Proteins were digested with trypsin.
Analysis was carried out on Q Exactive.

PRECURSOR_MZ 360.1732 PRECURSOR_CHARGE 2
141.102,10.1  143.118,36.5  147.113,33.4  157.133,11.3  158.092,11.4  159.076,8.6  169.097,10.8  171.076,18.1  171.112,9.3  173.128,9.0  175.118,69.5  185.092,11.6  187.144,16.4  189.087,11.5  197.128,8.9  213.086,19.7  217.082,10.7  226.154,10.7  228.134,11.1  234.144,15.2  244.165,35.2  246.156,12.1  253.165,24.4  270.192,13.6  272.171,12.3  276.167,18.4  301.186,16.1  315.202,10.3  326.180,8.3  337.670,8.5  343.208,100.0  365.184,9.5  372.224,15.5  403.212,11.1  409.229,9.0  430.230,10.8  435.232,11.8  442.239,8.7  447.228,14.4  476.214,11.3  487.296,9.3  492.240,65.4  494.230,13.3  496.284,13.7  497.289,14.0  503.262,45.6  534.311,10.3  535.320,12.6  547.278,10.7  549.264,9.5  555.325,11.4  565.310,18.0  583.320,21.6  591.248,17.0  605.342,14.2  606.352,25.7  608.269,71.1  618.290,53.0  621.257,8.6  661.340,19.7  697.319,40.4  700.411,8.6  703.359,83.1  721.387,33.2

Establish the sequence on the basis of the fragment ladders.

For precursor m/z 360.1732 and charge 2+: neutral mass 718.332 Da.

y ions read from the C-terminal end; the starting point is water plus a proton (19.018):
y1 147.113: +128.095 = K
y2 244.165: +97.052 = P
y3 301.186: +57.021 = G
y4 372.224: +71.038 = A
y5 503.262: +131.038 = M
y6 618.290: +115.028 = D
From the final y ion to the full peptide (MH+): 101.05 = T

The assignment is TDMAGPK, and calculation gives its mass as 718.332 Da.

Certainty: very strong, 99%
Peak annotations:
- y1, 147.113
- a2, 189.087
- b2, 217.082
- y2-18, 226.154
- y2, 244.165
- y3, 301.186
- y4, 372.224
- y5, 503.262
- y6, 618.290